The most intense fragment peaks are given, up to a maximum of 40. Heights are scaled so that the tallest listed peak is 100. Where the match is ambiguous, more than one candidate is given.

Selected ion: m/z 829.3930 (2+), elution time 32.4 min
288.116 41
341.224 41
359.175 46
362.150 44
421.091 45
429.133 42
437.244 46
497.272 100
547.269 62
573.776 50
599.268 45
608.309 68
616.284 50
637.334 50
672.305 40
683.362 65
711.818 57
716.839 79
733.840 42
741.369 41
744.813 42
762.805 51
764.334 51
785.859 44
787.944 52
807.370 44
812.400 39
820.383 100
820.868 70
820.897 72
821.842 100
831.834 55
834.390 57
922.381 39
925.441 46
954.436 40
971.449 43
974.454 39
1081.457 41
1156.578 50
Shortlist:
1. PQNYLAHTWVADDK | 0.65
Precursor neutral mass: 1656.771 Da
Annotated peaks: 547.269 = y5 | 716.839 = y12^2 | 807.370 = b7-NH3 | 820.383 = precursor-H2O^2 | 834.390 = y7 | 925.441 = b8 | 971.449 = y8

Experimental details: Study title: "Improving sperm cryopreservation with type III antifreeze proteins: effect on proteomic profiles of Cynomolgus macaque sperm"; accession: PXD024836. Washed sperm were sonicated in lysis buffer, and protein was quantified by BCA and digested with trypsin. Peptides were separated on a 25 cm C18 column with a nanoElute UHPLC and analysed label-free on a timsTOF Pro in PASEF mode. Digestion enzyme: trypsin. The peptides were measured on timsTOF Pro.